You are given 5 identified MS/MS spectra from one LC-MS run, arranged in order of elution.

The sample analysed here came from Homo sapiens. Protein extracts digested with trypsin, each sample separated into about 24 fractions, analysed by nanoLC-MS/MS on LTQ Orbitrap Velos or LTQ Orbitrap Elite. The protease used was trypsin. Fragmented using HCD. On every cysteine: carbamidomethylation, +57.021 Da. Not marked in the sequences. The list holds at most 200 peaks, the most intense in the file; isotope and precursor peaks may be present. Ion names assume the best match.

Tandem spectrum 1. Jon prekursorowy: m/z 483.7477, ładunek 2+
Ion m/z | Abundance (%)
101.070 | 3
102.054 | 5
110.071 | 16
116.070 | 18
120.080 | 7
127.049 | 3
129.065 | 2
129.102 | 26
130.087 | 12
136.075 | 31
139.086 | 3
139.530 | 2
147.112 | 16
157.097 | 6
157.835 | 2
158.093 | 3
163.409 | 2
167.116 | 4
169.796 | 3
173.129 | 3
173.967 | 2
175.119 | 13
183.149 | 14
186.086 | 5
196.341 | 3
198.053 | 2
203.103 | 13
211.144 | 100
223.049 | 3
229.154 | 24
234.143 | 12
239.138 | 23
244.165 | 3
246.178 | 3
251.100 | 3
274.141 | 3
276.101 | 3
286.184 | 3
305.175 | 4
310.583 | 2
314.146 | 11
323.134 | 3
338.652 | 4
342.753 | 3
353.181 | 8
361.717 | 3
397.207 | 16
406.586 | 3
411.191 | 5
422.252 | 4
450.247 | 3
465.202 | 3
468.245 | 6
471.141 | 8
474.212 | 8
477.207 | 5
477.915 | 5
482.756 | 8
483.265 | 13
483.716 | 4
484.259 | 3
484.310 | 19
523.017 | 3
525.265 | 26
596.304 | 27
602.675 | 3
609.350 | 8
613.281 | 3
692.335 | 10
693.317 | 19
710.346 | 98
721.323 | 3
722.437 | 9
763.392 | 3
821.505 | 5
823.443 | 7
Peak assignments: 101.070 int. AG-CO, 116.070 a_1, 129.065 int. AG, 129.102 y_1-H2O, 130.087 y_1-NH3, 136.075 immonium Y, 147.112 y_1, 158.093 int. NA-CO, 186.086 int. NA, 229.154 a_2, 234.143 y_2, 239.138 b_2-H2O, 251.100 int. YS, 314.146 int. NAGA, 353.181 b_3-H2O, 397.207 y_3, 468.245 y_4, 525.265 y_5, 596.304 y_6, 692.335 y_7-H2O, 693.317 y_7-NH3, 710.346 y_7
Best hit: [+42.0106]-TLNAGAYSK
Probability: 99%
Modifications: acetylation on the N-terminus
Chemical formula: C42H67N11O15
Monoisotopic mass: 965.4818 Da
Organism: Homo sapiens

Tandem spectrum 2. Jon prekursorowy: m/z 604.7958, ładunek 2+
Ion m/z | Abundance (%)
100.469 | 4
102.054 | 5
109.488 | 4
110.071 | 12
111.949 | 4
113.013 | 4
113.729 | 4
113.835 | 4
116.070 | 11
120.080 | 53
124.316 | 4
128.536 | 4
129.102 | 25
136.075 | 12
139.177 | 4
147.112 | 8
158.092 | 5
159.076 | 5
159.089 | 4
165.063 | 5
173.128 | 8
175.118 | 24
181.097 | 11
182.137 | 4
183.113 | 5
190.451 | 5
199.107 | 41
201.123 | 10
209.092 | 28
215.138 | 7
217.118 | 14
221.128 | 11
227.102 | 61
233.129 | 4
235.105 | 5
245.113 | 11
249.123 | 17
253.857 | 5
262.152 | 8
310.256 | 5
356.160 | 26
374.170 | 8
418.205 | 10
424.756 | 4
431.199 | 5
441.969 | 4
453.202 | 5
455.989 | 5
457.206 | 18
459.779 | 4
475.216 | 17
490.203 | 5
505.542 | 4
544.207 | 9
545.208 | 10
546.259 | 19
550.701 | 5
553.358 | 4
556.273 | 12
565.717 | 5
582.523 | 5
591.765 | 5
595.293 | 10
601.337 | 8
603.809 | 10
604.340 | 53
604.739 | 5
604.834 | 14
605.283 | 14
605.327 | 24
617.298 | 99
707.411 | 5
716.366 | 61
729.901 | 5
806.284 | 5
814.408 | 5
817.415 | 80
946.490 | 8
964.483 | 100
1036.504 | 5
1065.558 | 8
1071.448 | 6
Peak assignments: 102.054 immonium E, 116.070 a_1, 120.080 immonium F, 158.092 y_1-NH3, 173.128 int. TV-CO, 175.118 y_1, 183.113 int. TV-H2O, 201.123 int. TV, 217.118 a_2, 221.128 int. TF-CO, 227.102 b_2-H2O, 245.113 b_2, 249.123 int. TF, 374.170 b_3-H2O, 418.205 y_3, 475.216 b_4-H2O, 546.259 y_4, 617.298 y_5, 716.366 y_6, 817.415 y_7, 964.483 y_8
Best hit: [+42.0106]-TTFTVAQNER
Probability: 99%
Modifications: acetylation on the N-terminus
Chemical formula: C51H81N15O19
Monoisotopic mass: 1207.5833 Da

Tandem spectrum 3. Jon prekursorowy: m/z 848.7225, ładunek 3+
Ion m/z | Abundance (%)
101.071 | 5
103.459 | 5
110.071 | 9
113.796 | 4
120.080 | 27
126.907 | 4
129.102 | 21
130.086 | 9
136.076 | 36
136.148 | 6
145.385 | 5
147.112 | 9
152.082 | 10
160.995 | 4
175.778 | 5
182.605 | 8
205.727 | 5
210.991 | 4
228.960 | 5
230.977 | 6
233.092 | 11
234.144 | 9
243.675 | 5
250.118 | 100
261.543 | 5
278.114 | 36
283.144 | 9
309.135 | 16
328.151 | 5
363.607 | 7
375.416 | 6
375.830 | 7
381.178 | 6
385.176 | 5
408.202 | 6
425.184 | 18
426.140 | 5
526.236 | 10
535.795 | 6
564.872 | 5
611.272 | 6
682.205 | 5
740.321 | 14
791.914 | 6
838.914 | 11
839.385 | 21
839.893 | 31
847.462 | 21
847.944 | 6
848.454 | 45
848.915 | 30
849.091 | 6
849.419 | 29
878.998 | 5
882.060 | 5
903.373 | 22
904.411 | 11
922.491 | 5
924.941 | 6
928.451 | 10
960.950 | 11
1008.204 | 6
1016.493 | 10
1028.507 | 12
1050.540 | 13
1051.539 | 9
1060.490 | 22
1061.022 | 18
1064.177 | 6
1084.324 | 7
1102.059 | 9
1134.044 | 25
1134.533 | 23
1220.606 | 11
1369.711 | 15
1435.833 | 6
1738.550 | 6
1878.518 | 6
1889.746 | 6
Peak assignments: 101.071 immonium Q, 120.080 immonium F, 129.102 y_1-H2O, 130.086 y_1-NH3, 136.076 immonium Y, 147.112 y_1, 234.144 y_2, 250.118 a_2, 278.114 b_2, 381.178 y_3, 425.184 b_3, 526.236 b_4, 611.272 y_5, 740.321 y_6, 839.385 y_7-CH4SO, 903.373 y_7, 1060.490 y_18²⁺, 1134.044 y_19²⁺
Best hit: NYFTVAQNEKFDAIYETEM[+15.9949]SK
Probability: 90%
Modifications: oxidation on M19
Chemical formula: C113H166N26O39S
Monoisotopic mass: 2543.1526 Da
Organism: Homo sapiens

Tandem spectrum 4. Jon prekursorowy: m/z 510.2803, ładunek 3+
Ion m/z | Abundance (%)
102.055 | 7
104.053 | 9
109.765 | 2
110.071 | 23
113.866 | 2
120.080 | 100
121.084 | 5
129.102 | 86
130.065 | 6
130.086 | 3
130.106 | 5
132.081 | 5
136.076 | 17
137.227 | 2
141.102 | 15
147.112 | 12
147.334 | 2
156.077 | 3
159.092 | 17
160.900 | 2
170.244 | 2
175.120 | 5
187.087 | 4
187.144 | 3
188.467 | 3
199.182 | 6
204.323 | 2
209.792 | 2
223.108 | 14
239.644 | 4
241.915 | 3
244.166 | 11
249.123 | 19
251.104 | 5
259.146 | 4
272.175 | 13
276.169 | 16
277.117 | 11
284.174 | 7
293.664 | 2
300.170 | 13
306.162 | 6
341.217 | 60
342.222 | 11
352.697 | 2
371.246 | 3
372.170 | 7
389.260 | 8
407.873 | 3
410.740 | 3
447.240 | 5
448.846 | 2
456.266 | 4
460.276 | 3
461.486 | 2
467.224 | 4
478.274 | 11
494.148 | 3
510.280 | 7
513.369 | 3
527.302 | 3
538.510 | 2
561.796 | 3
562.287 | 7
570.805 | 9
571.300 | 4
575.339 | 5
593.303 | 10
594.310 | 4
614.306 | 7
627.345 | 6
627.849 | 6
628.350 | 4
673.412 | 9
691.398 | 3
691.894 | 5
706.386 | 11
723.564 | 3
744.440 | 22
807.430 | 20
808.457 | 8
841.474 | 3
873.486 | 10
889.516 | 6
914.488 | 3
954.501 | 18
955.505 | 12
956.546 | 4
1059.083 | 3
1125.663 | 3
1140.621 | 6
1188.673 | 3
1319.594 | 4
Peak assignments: 110.071 immonium H, 120.080 immonium F, 121.084 immonium F iso1, 129.102 y_1-H2O, 130.086 y_1-NH3, 130.106 y_1-H2O iso1, 147.112 y_1, 159.092 immonium W, 239.644 y_4²⁺, 244.166 y_2, 249.123 int. FT, 259.146 b_2-NH3, 272.175 int. LW-CO, 276.169 b_2, 300.170 int. LW, 341.217 y_3, 342.222 y_3 iso1, 352.697 b_5-H2O²⁺, 371.246 b_3-H2O, 389.260 b_3, 447.240 int. LWF, 467.224 int. TLDH, 478.274 y_4, 510.280 precursor³⁺, 561.796 y_9-H2O²⁺, 562.287 y_9-NH3²⁺, 570.805 y_9²⁺, 575.339 b_4, 593.303 y_5, 594.310 y_5 iso1, 627.345 y_10²⁺, 627.849 y_10²⁺ iso1, 628.350 y_10²⁺ iso2, 691.398 y_11²⁺, 691.894 y_11²⁺ iso1, 706.386 y_6, 807.430 y_7, 954.501 y_8, 955.505 y_8 iso1
Best hit: FKLWFTLDHPPK
Probability: 99%
Modifications: none
Chemical formula: C77H109N17O16
Monoisotopic mass: 1527.8238 Da
Organism: Homo sapiens

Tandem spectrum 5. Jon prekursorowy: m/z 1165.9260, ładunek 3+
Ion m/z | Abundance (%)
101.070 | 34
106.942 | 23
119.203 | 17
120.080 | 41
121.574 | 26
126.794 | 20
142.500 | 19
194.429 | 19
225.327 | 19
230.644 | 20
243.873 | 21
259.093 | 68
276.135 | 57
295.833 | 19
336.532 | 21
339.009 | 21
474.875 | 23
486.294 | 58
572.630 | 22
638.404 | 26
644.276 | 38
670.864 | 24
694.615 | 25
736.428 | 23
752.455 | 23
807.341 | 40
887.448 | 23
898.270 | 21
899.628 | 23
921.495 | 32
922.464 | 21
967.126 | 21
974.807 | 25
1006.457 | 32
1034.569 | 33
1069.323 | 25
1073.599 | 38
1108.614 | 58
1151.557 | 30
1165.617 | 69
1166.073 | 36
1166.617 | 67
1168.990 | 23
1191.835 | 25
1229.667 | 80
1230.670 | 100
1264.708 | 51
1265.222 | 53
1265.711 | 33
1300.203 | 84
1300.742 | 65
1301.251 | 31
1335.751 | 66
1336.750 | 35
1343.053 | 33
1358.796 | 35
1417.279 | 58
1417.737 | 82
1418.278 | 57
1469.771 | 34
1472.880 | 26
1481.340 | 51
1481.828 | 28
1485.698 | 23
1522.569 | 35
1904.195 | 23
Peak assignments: 101.070 immonium Q, 120.080 immonium F, 259.093 b_2, 486.294 y_4, 644.276 b_5-H2O, 736.428 y_13²⁺, 807.341 b_6-H2O, 1034.569 y_9, 1108.614 y_20²⁺, 1151.557 b_10, 1230.670 y_11, 1264.708 y_23²⁺, 1300.203 y_24²⁺, 1358.796 y_12, 1417.279 y_26²⁺
Best hit: EEFQQYAAALQAGMEIGWLKPVIGSQYPLEK as its M+1 isotope
Probability: 90%
Modifications: none
Chemical formula: C161H244N38O47S
Monoisotopic mass: 3493.7592 Da
Organism: Homo sapiens